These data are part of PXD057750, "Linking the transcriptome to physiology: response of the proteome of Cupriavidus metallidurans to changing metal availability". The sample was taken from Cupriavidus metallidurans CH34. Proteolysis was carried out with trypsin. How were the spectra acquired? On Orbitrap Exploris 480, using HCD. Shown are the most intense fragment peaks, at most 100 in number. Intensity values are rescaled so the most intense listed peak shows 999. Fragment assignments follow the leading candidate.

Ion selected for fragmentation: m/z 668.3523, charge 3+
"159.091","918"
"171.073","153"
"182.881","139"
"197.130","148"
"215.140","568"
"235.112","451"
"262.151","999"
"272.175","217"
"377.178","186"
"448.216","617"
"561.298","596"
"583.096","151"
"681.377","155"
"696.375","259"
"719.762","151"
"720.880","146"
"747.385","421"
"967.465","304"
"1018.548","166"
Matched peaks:
y2 +SR: 262.151
y3 +D: 377.178
y4 +A: 448.216
y5 +I: 561.298
y6 +W: 747.385
y8 +GY: 967.465
a2: 215.140
int. PHLYLG: 681.377
immonium W: 159.091
ID: ELGLPHLYLGYWIADSR - high, 90%
Elemental formula: C95H139N23O25
Calculated mass: 2002.0312 Da
Error: +1.9 ppm
Protein's organism: Cupriavidus metallidurans
Residues whose order the peaks leave open: E1-L9, G10-Y11, S16-R17